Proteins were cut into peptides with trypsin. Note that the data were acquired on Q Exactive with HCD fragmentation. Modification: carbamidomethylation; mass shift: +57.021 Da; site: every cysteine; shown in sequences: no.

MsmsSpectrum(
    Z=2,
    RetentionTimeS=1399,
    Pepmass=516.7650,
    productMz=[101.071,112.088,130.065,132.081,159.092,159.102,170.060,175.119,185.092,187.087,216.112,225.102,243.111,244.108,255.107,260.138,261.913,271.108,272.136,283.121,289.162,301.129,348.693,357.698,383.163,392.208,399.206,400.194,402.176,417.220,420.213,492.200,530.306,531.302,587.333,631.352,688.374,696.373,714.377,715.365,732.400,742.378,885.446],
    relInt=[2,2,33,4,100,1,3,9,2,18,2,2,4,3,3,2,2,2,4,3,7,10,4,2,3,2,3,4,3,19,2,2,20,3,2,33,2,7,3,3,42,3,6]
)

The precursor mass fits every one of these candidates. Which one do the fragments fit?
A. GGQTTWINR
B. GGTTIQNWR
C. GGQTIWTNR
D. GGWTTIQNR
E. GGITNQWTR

Choice D (GGWTTIQNR). The b and y ion matches total 3 for A, 1 for B, 3 for C, 8 for D and 1 for E.

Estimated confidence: 0.99
Explained peaks: 159.092: W immonium, 732.400: y6, 631.352: y5, 530.306: y4, 417.220: y3, 301.129: b3, 175.119: y1, 289.162: y2, 272.136: y2-NH3, 400.194: y3-NH3, 244.108: int. GW, 283.121: b3-H2O, 399.206: y3-H2O, 402.176: b4, 357.698: y6-H2O^2, 112.088: R-NH3 immonium, 216.112: int. GW-CO, 101.071: Q immonium